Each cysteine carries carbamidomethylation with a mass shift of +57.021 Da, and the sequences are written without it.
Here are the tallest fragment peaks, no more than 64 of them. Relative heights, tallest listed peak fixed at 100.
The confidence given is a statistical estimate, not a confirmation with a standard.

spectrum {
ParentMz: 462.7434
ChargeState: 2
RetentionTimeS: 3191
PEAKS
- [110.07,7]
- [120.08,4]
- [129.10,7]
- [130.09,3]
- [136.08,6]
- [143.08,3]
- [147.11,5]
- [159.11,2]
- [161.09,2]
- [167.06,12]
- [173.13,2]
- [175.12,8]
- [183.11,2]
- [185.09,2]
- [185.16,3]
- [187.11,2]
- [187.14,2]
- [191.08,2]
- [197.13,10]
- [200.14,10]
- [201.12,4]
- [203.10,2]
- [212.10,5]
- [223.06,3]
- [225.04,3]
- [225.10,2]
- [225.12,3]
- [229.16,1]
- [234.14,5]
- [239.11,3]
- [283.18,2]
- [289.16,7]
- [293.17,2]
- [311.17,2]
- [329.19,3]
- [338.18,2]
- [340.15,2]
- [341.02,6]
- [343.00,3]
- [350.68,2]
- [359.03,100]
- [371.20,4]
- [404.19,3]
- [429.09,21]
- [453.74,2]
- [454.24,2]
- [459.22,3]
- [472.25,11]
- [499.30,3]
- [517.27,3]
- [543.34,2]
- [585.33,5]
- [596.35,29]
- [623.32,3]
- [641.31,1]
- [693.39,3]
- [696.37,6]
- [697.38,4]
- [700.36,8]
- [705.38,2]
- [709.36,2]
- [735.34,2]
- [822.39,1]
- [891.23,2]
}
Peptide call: (pyro)-QLDLTHSK
Assignment confidence: high
Theoretical neutral mass: 923.4712 Da
Bonds covered: 6 of 7
Stretches of unproven order: Q1-L2
Fragment assignments: 110.07: immonium H, 129.10: y1-H2O, 130.09: y1-NH3, 147.11: y1, 197.13: a2, 225.12: b2, 234.14: y2, 293.17: y5^2+, 340.15: b3, 350.68: y6^2+, 371.20: y3, 453.74: precursor-H2O^2+, 454.24: y4-H2O, 472.25: y4, 585.33: y5, 700.36: y6

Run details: Conditions of this sample: organism: Cuerna striata; material: spermatostyles (pooled from several males); extract: SDS-PAGE gel slice, in-gel tryptic digest; fraction: gel slice 2. Proteolysis was carried out with trypsin. Acquisition instrument: Orbitrap Fusion Lumos.